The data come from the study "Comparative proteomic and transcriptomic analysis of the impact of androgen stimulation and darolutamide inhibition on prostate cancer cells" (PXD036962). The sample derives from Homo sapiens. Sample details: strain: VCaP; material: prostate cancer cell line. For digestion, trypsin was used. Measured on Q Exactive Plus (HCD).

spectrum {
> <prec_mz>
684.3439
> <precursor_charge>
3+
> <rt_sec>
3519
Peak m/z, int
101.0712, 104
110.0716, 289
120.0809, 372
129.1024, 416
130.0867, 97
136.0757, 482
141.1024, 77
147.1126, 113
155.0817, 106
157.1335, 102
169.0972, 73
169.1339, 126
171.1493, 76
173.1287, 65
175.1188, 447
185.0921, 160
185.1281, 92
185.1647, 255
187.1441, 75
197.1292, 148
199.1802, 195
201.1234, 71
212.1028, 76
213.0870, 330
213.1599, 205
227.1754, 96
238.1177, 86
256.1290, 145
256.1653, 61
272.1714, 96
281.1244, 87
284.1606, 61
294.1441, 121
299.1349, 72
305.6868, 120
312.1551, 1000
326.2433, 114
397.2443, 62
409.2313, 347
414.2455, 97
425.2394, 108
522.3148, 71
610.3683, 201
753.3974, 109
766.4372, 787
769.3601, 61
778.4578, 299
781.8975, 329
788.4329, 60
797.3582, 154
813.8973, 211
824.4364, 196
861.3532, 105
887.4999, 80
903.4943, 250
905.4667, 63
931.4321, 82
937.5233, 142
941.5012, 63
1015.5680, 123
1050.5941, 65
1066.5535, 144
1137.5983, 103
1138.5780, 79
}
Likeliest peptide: DPVIPGTSM[+15.9949]AYHPFLPHR
Confidence in the match: 99%
Modified residues: oxidation on M9
Molecular formula: C94H139N25O25S
Theoretical neutral mass: 2050.0095 Da
Explained intensity: 61%
Cleavages seen: 10 of 17
Taxon: Homo sapiens
Order not shown by the fragments: D1-P2, P5-M9, P13-F14, P16-H17
Explained peaks: b3 (312.1551); y6 (766.4372); immonium Y (136.0757); y1 (175.1188); immonium F (120.0809); y3 (409.2313); b2 (213.0870); y14-CH4SO++ (781.8975); immonium H (110.0716); int. VI-CO (185.1647); y7 (903.4943); y14++ (813.8973); int. VI (213.1599); a2 (185.0921); int. PV (197.1292); int. PGT (256.1290); y8 (1066.5535); int. PV-CO (169.1339); b3-H2O (294.1441); b4 (425.2394); int. PG (155.0817); y9 (1137.5983); int. PGT-H2O (238.1177); y4 (522.3148); a4 (397.2443); a3 (284.1606)